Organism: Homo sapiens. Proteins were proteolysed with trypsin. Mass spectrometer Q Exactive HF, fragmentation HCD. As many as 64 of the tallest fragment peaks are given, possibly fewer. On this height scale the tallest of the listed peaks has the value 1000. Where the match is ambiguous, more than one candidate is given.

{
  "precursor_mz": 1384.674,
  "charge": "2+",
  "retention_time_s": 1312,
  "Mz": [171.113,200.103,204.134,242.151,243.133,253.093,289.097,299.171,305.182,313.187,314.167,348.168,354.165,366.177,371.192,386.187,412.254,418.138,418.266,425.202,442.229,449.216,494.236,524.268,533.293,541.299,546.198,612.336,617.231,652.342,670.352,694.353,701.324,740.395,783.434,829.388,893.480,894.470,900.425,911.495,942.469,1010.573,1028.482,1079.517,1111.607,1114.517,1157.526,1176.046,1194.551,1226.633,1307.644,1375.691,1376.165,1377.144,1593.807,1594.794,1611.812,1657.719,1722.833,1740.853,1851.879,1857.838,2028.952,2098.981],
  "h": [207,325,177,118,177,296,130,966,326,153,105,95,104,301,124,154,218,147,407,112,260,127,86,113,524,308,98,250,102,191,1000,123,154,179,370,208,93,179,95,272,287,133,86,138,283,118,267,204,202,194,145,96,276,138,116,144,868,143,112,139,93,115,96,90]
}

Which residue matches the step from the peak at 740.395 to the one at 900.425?
Gap: 160.030 | Match: cysteine (C) with carbamidomethylation | Residue mass: 160.031

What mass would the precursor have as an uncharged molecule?
2767.333 Da [(m/z − 1.00728) × 2].

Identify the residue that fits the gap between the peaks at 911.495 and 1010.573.
Observed 99.078, residue mass 99.068, matched to valine (V).

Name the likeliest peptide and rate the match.
1) VAQLEAQC[Carbamidomethyl]QEPC[Carbamidomethyl]KDTVQIHDITGK | 99%

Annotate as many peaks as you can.
171.113	b2
200.103	internal-AQ
204.134	y2
242.151	internal-QL
243.133	internal-LE
253.093	internal-HD
289.097	internal-QC[Carbamidomethyl]
299.171	b3
305.182	y3
313.187	internal-AQL
366.177	internal-IHD
371.192	internal-QLE
386.187	internal-PC[Carbamidomethyl]K
412.254	b4
418.138	internal-C[Carbamidomethyl]QE
418.266	y4
442.229	internal-AQLE
494.236	internal-QIHD
524.268	b5-NH3
533.293	y5
541.299	b5
546.198	internal-QC[Carbamidomethyl]QE
612.336	b6
652.342	y6-H2O
670.352	y6
701.324	internal-PC[Carbamidomethyl]KDTV
740.395	b7
783.434	y7
893.480	y8-H2O
894.470	y8-NH3
900.425	b8
911.495	y8
1010.573	y9
1028.482	b9
1111.607	y10
1114.517	y19 2+
1157.526	b10
1176.046	b20 2+
1226.633	y11
1376.165	p-NH3 2+
1593.807	y14-H2O
1594.794	y14-NH3
1611.812	y14
1657.719	b14
1722.833	y15-H2O
1740.853	y15
1851.879	y16-NH3
1857.838	b16
2028.952	y17
2098.981	b18

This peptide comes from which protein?
Fibrinogen gamma chain (FGG, P02679), residues 154 to 177.

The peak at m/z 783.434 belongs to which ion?
m/z 783.434, ion y7, the last 7 residues (IHDITGK), charge 1+.

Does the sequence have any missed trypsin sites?
1; cleavage was missed after K13.